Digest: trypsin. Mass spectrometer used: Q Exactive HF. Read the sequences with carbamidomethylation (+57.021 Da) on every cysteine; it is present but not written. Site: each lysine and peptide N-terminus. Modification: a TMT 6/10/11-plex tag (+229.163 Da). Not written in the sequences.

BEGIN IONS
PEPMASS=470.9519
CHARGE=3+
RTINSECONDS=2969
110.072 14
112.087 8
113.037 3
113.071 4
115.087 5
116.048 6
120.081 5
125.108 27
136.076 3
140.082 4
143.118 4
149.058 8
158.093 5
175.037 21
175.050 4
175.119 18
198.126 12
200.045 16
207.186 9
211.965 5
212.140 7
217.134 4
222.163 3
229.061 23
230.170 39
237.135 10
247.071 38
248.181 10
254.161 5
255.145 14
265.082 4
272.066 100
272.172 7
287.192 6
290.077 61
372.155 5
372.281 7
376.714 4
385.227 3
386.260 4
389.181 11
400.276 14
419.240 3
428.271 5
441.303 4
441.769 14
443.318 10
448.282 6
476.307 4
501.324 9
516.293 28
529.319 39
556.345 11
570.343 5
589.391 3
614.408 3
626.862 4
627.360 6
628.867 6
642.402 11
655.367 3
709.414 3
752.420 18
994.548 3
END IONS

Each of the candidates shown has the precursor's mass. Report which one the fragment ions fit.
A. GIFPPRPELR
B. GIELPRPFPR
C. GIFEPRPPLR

B = GIELPRPFPR.

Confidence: 0.99
Assigned peaks: 230.170 -> whole tag, 529.319 -> b3, 516.293 -> y4, 175.119 -> y1, 752.420 -> y6-NH3, 400.276 -> b2, 255.145 -> y2-NH3, 441.769 -> y7 2+, 642.402 -> b4, 501.324 -> a3, 112.087 -> imm(R-NH3), 272.172 -> y2, 372.281 -> a2, 448.282 -> b6 2+, 287.192 -> b1, 158.093 -> y1-NH3, 570.343 -> b8 2+, 254.161 -> y2-H2O, 120.081 -> imm(F), 376.714 -> y6-NH3 2+, 385.227 -> y6 2+, 994.548 -> y8-NH3, 614.408 -> a4, 419.240 -> y3, 655.367 -> y5-NH3